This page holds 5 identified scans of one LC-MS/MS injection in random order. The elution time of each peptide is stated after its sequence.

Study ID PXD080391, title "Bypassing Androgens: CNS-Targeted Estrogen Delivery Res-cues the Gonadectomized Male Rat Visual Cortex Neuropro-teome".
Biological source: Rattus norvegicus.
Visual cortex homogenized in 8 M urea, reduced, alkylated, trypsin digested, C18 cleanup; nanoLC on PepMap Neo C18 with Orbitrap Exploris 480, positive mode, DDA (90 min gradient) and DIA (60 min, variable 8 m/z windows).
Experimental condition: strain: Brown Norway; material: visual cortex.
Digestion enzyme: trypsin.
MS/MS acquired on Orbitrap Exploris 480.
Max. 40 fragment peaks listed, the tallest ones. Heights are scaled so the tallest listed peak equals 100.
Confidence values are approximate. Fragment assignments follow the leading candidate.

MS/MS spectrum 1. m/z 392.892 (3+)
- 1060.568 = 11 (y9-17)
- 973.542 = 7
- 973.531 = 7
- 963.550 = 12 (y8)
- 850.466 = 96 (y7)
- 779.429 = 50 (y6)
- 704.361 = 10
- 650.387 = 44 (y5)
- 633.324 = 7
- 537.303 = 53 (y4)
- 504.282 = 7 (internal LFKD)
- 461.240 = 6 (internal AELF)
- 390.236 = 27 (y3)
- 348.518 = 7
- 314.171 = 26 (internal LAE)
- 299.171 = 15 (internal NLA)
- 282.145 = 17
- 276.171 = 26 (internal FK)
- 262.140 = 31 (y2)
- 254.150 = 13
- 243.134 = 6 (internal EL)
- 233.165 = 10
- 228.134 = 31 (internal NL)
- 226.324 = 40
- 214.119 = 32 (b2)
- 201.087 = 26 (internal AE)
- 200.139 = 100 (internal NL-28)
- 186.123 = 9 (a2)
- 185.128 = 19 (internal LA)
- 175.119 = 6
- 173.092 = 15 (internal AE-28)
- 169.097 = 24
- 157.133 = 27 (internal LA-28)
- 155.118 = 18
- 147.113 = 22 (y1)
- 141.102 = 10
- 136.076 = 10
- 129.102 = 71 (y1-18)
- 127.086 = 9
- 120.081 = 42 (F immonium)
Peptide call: VNLAELFKDK
Confidence: confident, 99%
Elution time: 62.2 minutes

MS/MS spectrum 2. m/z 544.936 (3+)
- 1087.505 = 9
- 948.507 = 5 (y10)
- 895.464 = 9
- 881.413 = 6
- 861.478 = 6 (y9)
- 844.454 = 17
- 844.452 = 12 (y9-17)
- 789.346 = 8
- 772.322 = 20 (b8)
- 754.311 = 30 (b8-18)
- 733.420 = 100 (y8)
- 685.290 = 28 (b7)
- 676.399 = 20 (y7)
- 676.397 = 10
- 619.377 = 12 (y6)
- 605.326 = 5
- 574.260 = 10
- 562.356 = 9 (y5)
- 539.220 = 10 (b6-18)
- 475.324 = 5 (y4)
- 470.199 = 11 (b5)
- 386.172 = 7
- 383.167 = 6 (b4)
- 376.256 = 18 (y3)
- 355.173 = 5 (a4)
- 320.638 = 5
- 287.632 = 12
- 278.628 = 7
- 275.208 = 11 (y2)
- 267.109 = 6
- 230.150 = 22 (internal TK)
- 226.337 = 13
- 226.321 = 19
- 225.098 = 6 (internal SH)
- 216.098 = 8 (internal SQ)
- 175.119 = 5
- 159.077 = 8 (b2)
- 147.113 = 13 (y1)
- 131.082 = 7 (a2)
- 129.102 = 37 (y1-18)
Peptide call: ASSHSSQSQGGGSVTKK
Confidence: confident, 99%
Elution time: 5.0 minutes

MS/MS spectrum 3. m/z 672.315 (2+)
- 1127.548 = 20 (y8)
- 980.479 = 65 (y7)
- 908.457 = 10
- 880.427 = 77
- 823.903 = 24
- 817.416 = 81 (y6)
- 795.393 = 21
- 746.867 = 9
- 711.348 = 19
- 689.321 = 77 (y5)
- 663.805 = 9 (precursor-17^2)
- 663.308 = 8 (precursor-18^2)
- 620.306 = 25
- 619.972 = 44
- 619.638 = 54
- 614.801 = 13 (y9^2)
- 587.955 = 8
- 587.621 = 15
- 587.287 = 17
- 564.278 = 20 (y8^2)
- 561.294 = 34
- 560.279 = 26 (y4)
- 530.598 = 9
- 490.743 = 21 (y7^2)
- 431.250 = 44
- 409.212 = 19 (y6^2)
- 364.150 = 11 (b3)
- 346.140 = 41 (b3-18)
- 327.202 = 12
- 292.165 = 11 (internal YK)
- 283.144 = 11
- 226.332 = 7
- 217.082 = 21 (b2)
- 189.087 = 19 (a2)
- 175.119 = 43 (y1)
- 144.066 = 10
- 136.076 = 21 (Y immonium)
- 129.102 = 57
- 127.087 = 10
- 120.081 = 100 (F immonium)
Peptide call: DTFYKEQQER
Confidence: confident, 99%
Elution time: 26.3 minutes

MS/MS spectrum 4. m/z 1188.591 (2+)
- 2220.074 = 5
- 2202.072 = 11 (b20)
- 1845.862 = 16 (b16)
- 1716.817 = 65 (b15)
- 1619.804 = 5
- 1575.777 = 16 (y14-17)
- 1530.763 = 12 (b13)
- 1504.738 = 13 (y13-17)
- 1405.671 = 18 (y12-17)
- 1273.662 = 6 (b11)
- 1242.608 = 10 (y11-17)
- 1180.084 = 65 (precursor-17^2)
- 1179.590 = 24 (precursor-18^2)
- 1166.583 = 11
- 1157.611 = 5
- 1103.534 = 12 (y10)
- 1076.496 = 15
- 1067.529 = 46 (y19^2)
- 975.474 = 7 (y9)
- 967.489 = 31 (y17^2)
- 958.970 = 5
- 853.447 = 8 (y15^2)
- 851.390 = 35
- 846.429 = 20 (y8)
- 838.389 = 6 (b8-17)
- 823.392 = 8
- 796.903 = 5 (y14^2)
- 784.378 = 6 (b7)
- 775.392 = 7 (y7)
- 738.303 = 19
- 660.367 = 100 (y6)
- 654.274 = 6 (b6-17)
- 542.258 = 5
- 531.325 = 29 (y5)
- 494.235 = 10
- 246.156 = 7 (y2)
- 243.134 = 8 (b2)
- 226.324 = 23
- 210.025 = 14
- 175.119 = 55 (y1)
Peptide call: LEAENNLAVYRQEADEATLAR
Confidence: confident, 99%
Elution time: 63.1 minutes

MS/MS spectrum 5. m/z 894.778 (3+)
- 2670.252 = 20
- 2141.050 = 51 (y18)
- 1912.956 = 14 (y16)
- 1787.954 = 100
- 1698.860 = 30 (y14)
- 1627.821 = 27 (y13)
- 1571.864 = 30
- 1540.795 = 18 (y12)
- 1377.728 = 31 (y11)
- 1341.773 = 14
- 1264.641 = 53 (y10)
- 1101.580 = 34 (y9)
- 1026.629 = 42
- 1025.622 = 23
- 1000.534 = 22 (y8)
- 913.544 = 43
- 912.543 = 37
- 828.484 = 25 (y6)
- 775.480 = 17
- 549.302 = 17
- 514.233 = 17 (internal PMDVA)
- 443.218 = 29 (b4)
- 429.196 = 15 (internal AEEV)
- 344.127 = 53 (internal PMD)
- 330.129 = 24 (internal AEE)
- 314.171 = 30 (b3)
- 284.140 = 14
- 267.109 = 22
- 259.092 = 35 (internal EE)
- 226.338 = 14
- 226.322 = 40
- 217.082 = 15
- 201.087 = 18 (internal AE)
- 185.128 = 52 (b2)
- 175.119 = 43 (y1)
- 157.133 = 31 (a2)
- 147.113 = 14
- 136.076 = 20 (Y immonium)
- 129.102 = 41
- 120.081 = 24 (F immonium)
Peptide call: LAEEVPMDVASYLYTGDFHQLKR
Confidence: confident, 99%
Elution time: 82.0 minutes